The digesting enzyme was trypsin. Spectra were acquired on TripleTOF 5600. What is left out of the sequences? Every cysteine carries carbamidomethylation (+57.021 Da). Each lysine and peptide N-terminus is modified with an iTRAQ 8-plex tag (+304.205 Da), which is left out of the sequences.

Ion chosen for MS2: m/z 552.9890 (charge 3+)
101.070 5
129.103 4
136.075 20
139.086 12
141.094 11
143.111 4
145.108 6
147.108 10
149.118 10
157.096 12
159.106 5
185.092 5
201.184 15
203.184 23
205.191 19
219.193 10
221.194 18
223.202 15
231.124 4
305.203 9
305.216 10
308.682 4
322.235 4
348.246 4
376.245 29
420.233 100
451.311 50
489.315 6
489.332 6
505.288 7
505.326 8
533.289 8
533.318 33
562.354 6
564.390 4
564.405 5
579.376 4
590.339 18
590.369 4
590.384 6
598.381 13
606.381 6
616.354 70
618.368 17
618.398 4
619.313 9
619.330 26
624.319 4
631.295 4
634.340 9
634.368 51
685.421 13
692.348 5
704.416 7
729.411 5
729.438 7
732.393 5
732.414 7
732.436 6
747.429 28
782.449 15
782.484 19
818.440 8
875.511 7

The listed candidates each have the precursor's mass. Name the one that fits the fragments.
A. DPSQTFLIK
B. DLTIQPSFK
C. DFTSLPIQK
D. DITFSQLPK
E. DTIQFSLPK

Candidate B. How many b and y ions match? 4 for A, 8 for B, 3 for C, 4 for D and 3 for E.

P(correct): 90%
Fragment annotation: {"y_1": 451.31, "y_2": 598.38, "y_3": 685.42, "y_4": 782.48, "b_1": 420.23, "b_2": 533.32, "b_3": 634.37, "b_5": 875.51, "b_3-H2O": 616.35, "b_4-H2O": 729.44, "a_2": 505.33, "a_3": 606.38, "PS-CO internal": 157.10, "PS internal": 185.09, "immonium Q": 101.07}